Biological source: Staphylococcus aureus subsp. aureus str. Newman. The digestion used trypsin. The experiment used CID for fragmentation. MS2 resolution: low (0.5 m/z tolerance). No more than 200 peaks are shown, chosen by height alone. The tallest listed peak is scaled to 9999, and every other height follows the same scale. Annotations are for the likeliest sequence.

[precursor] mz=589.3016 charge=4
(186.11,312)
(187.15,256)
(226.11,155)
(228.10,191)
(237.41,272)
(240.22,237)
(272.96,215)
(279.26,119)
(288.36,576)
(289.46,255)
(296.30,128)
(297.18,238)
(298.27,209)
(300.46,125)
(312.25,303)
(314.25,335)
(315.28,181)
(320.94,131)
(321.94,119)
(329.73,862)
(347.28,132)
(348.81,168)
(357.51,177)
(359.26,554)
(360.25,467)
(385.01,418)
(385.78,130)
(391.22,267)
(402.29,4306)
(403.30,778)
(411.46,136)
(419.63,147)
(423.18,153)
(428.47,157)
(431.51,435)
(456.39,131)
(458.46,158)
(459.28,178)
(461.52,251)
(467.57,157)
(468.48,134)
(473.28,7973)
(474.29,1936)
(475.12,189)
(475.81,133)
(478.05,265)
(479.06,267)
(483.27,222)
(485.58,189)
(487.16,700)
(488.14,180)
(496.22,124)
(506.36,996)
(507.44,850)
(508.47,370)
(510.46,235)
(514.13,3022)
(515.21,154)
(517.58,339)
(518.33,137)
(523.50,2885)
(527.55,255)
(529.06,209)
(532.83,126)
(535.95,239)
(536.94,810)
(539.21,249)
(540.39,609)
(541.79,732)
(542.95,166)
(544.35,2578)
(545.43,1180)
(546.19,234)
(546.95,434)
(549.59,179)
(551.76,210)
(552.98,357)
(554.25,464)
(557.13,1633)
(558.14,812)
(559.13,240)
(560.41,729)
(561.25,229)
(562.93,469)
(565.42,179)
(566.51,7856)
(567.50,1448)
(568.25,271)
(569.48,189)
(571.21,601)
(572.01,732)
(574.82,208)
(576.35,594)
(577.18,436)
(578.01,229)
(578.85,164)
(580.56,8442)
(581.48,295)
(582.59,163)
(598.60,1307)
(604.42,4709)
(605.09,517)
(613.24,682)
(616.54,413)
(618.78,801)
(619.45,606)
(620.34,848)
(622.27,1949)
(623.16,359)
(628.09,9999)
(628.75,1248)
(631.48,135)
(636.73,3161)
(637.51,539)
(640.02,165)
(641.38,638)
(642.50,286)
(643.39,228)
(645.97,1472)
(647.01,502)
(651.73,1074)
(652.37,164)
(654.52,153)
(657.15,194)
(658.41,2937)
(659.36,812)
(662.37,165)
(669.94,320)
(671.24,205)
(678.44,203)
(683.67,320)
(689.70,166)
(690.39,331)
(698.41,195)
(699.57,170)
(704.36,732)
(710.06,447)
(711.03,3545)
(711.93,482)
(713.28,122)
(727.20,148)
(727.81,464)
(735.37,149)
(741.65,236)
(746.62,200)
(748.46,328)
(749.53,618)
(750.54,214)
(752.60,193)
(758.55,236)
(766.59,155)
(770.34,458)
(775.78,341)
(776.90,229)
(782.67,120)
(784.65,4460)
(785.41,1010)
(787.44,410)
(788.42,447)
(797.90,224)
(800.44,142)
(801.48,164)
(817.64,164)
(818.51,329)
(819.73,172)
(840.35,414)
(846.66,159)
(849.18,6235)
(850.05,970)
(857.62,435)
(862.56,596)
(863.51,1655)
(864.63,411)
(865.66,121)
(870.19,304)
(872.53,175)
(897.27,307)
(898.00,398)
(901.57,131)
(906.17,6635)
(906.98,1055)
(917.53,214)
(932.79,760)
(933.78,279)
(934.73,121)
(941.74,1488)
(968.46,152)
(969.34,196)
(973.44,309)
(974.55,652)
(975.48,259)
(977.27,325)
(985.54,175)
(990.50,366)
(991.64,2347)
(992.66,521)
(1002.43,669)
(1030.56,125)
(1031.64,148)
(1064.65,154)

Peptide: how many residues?
Number of residues: 21.

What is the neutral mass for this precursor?
2353.177 Da, i.e. (m/z − 1.00728) × 4.

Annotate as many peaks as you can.
b17+++ at 628.09 | y4 at 473.28 | b15+++ at 566.51 | b16++ at 906.17 | b15++ at 849.18 | b16+++ at 604.42 | b14++ at 784.65 | y3 at 402.29 | b13++ at 711.03 | y6 at 658.41 | y5 at 544.35 | y4 isotope at 474.29 | b17++ at 941.74 | y5 isotope at 545.43 | b18+++ at 651.73 | y6++ at 329.73 | y6 isotope at 659.36 | y3 isotope at 403.30 | y7 at 787.44

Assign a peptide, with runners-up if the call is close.
1. VKNEKDAAVHAQEFENAANLR: 99%